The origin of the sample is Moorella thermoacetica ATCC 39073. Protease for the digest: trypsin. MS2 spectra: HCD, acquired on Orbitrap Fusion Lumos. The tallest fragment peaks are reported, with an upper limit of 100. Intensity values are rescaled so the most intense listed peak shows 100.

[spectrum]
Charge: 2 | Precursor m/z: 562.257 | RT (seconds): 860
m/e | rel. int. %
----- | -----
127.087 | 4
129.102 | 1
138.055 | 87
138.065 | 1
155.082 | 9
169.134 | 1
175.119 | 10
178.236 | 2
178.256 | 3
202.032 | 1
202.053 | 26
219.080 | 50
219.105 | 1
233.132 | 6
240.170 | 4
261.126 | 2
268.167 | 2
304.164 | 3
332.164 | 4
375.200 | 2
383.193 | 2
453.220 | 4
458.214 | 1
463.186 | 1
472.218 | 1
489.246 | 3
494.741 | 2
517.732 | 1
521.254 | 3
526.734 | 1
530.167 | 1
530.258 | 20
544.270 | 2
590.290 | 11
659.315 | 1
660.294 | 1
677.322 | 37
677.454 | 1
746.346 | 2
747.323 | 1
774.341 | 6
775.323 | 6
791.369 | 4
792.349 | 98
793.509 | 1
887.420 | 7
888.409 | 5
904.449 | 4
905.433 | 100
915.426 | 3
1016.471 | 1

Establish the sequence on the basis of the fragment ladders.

For precursor m/z 562.257 and charge 2+: neutral mass 1122.499 Da.

The y-ion series, read from the C-terminus, with a start of 19.018 (water plus a proton):
y1 175.119: +156.101 = R
y2 304.164: +129.045 = E
y3 375.200: +71.036 = A
y4 489.246: +114.046 = N
y5 590.290: +101.044 = T
y6 677.322: +87.032 = S
y7 792.349: +115.027 = a gap consistent with D
y8 905.433: +113.084 = L/I
Interval from the last y ion to the full peptide (MH+): 218.07 = possibly A + M(+15.99), or M + S (order not shown)

Reading from the N-terminal end, the b series starts at a proton (1.007):
b2 219.080: +218.073 = possibly A + M(+15.99), or M + S (order not shown)
b3 332.164: +113.084 = L/I

That gives (218.073 Da)L(115.027 Da)STNAER; these steps do not settle the rest. Any L could be I.

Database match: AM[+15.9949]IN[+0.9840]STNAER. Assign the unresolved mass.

218.073: AM[+15.9949], 218.073 by calculation
115.027: N[+0.9840], 115.027 by calculation
The whole peptide comes to 1122.498 Da, against 1122.499 measured.

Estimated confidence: 0.99
Labelled peaks: 175.119 y1; 304.164 y2; 375.200 y3; 489.246 y4; 590.290 y5; 677.322 y6; 792.349 y7; 905.433 y8; 453.220 y8 2+; 526.734 y9 2+; 219.080 b2; 332.164 b3; 472.218 y4-NH3; 659.315 y6-H2O; 660.294 y6-NH3; 774.341 y7-H2O; 775.323 y7-NH3; 887.420 y8-H2O; 888.409 y8-NH3; 494.741 y9-CH4SO 2+; 517.732 y9-H2O 2+; 155.082 b2-CH4SO; 268.167 b3-CH4SO; 383.193 b4-CH4SO; 530.258 p-CH4SO 2+; 233.132 M[+15.9949]I-CO internal; 261.126 M[+15.9949]I internal; 463.186 M[+15.9949]IN[+0.9840]S internal